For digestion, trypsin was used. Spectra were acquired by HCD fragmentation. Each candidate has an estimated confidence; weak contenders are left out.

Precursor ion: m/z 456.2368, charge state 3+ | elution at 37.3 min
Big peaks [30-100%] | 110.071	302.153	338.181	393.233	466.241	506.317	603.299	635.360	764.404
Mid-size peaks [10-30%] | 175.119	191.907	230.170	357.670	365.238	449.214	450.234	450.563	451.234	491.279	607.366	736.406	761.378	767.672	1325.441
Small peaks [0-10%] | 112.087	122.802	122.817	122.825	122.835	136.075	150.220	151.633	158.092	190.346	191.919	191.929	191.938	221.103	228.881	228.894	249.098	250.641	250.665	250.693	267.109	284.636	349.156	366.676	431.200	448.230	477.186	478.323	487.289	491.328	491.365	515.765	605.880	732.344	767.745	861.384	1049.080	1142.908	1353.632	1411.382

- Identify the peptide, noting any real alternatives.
  [+229.1629]-YLEEHQYR
Certainty: 99%

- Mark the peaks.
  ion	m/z
y1	175.119
y2	338.181
y3	466.241
y4	603.299
y4(2+)	302.153
y5	732.344
y5(2+)	366.676
y6	861.384
y6(2+)	431.200
b1	393.233
b2	506.317
b3	635.360
b4	764.404
b5(2+)	451.234
y1-NH3	158.092
y3-H2O	448.230
y3-NH3	449.214
y5-H2O(2+)	357.670
a1	365.238
a2	478.323
a3	607.366
a4	736.406
parent-H2O(3+)	450.234
parent-NH3(3+)	450.563
internal-EH-H2O	249.098
internal-EH	267.109
Imm-H	110.071
Imm-R-NH3	112.087
Imm-Y	136.075
tag ion	230.170